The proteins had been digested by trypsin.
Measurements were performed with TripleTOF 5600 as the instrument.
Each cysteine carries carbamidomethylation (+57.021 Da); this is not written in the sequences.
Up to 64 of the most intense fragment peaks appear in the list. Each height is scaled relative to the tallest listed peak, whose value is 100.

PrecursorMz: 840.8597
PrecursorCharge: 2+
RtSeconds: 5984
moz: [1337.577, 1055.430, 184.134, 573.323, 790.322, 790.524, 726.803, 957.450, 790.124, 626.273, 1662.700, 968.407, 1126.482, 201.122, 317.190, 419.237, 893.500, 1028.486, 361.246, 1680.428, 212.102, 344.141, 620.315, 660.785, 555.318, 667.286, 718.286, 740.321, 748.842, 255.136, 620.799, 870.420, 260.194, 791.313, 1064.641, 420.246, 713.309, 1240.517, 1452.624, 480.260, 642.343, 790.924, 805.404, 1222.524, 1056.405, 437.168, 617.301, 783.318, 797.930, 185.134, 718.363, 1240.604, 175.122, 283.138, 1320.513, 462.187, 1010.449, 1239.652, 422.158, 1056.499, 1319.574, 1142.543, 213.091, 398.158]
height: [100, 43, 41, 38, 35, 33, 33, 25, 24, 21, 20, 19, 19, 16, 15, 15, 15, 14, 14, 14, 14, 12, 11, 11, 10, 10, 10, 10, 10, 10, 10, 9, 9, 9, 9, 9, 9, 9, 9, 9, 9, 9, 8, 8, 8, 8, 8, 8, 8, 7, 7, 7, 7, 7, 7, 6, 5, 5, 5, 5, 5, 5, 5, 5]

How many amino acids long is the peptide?
It has 15 residues.

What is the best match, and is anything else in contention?
1. DIDPNASNNS[Phospho]PDTLK [99%]

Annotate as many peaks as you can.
{"a2+": 201.122, "int PN": 212.102, "y2+": 260.194, "int PNA": 283.138, "b3+": 344.141, "y3+": 361.246, "y5-H2O+": 555.318, "y5+": 573.323, "b6+": 626.273, "y6-H3PO4+": 642.343, "y12-NH3++": 660.785, "b7+": 713.309, "y13-NH3++": 718.286, "y13++": 726.803, "y6+": 740.321, "y8-H3PO4+": 870.420, "y9-H3PO4+": 957.450, "y8+": 968.407, "y10-H3PO4+": 1028.486, "y9+": 1055.430, "y10+": 1126.482, "y11-H3PO4+": 1142.543, "y11-H2O+": 1222.524, "y11+": 1240.517, "y12-H2O+": 1319.574, "y12+": 1337.577, "y13+": 1452.624}

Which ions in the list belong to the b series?
b3, b6 and b7.

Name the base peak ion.
The annotation at m/z 1337.577 is y12+, which stands for the last 12 residues (PNASNNSPDTLK), charge 1+.